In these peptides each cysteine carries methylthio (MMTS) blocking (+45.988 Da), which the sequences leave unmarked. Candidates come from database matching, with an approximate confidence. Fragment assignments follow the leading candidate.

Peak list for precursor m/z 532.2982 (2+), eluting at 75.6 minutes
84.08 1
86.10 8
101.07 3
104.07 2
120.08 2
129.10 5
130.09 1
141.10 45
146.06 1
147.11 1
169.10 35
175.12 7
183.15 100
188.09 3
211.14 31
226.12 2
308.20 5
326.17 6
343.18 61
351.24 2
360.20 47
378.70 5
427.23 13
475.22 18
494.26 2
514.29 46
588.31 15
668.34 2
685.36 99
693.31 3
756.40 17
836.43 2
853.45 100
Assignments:
y8	853.45
a2	183.15
y6	685.36
y6++	343.18
y3	360.20
int(PA-CO)	141.10
int(PA)	169.10
b2	211.14
y4	475.22
y7	756.40
y5	588.31
y8++	427.23
Imm-L/I	86.10
y1	175.12
int(PLD)	326.17
y7++	378.70
b3	308.20
Imm-Q	101.07
y8-NH3	836.43
y6-NH3	668.34
int(PAPLD)	494.26
Suggested sequence: PLPAPLDGQR
Match confidence: high, 99%
Molecular formula: C47H78N14O14
Matched intensity: 90%
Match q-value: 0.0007
Protein: U4/U6 small nuclear ribonucleoprotein Prp31 (PRPF31, Q8WWY3)

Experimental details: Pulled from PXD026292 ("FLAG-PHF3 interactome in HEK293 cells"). Biological source: Homo sapiens. Sample details: strain: HEK293T; material: cells (anti-FLAG immunoprecipitate); treatment: empty vector control; time: 48 h after transfection; extract: glycine eluate, trypsin digest. Peptides were generated by digestion with trypsin. MS2 spectra: HCD, acquired on Q Exactive.